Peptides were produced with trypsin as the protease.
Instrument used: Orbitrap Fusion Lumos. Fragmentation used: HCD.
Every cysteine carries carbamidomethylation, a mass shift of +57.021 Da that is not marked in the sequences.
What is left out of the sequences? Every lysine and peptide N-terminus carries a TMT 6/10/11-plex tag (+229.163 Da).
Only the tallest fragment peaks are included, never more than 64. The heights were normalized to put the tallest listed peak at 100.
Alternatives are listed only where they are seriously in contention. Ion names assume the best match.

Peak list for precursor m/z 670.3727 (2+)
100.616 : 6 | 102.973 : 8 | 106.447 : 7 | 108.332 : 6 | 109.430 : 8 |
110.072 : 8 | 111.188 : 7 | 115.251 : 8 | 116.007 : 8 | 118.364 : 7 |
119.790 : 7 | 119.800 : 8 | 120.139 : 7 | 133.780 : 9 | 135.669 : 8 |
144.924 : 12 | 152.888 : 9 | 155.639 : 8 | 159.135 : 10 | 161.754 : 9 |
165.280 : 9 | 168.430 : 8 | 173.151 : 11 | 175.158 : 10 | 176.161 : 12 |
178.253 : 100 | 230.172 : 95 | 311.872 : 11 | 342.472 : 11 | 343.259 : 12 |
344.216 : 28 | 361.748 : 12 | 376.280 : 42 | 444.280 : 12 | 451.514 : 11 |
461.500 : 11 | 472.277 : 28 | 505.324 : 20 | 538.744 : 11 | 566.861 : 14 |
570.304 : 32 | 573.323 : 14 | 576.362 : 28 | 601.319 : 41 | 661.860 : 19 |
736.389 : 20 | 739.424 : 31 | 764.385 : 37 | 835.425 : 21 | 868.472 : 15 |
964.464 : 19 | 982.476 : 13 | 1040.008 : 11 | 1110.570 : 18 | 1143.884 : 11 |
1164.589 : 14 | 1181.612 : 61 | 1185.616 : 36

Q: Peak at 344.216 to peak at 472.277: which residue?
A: With a residue mass of 128.059, glutamine (Q) matches the gap of 128.061.

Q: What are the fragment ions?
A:
y1 +K	376.28
y2 +E	505.32
y3 +A	576.36
y4 +Y	739.42
y5 +E	868.47
b1 +N	344.22
b2 +Q	472.28
b3 +E	601.32
b4 +Y	764.39
b5 +A	835.43
b6 +E	964.46
a2	444.28
a3	573.32
a4	736.39
precursor-NH3²⁺	661.86
cleaved tag	230.17

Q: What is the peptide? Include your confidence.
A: NQEYAEK - 99%

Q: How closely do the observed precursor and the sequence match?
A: Referenced to the computed m/z of 670.3665, the error is +9.2 ppm.

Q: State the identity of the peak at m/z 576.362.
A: The identity of the m/z 576.362 peak is y3: the last 3 residues (AEK), charge 1+.